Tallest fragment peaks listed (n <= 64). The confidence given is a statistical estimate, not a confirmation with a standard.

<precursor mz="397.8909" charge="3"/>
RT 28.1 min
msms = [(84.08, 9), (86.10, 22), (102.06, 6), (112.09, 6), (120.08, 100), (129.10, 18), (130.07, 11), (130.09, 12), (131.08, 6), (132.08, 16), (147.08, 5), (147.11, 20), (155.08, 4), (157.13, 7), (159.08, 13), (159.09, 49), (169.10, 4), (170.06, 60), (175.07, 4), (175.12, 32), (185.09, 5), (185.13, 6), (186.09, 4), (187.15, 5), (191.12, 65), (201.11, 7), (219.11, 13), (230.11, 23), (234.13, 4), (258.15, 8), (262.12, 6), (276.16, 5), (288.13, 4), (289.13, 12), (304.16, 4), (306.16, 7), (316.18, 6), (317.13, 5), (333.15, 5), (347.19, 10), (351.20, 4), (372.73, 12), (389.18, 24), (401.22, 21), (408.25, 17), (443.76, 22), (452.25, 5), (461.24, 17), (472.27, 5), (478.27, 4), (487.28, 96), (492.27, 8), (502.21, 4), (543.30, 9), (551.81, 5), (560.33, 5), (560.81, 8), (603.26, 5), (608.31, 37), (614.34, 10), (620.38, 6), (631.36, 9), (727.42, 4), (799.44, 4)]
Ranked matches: {"AFSAALAAASRR": "99%"}
Modified residues: none; Formula: C51H86N18O15; Matched intensity: 52%; Backbone bonds with an ion: 8 of 11; Protein: Macro domain-containing protein (FRAAL0952, Q0RS47); Protein's organism: Frankia alni; Precursor neutral mass: 1190.651 Da; Order not fixed by the main ion series: A8-R11
Peak assignments:
immonium L/I	86.10
immonium R-NH3	112.09
immonium F	120.08
SA-CO internal	131.08
AL-CO internal	157.13
SA internal	159.08
y1	175.12
AL internal	185.13
a2	191.12
b2	219.11
SAA internal	230.11
b3-H2O	288.13
y6²⁺	316.18
y7²⁺	372.73
y8²⁺	408.25
y9²⁺	443.76
y10-H2O²⁺	478.27
y10²⁺	487.28
b6-H2O	543.30
y11-H2O²⁺	551.81
y5	560.33
y11²⁺	560.81
y6	631.36
y7-NH3	727.42

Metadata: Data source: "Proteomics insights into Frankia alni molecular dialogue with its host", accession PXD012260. The sample was prepared from Frankia alni ACN14a. Recorded for this sample: strain: ACN14a. Digest: trypsin. The mass spectrometer was Q Exactive.